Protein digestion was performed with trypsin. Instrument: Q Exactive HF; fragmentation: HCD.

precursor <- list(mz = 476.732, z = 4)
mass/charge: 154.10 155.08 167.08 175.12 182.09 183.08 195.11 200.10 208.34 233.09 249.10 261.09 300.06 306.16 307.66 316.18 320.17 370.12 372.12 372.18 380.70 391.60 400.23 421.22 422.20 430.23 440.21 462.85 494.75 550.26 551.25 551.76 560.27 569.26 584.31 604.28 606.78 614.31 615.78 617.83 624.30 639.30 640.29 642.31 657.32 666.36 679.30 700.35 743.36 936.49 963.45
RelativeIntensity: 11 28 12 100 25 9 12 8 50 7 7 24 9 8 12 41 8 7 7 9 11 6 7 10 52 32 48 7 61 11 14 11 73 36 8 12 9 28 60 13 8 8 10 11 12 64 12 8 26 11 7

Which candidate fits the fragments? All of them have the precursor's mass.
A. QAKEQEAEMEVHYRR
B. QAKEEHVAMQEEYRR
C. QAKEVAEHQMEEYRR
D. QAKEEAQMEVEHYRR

QAKEEAQMEVEHYRR, option D. Number of matched b and y ions: 5 for A, 3 for B, 2 for C and 10 for D.

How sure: 0.99
Fragment ions: 175.12 -> y1, 182.09 -> b2-H2O, 183.08 -> b2-NH3, 200.10 -> b2, 233.09 -> int ME-CO, 261.09 -> int ME, 307.66 -> y4-NH3 2+, 316.18 -> y4 2+, 320.17 -> int YR, 372.18 -> y5-NH3 2+, 380.70 -> y5 2+, 430.23 -> y6 2+, 440.21 -> y10 3+, 494.75 -> y7 2+, 551.76 -> y8-NH3 2+, 560.27 -> y8 2+, 569.26 -> b5-NH3, 614.31 -> y4-NH3, 615.78 -> y9-NH3 2+, 624.30 -> y9 2+, 639.30 -> b6-H2O, 640.29 -> b6-NH3, 657.32 -> b6, 743.36 -> y5-NH3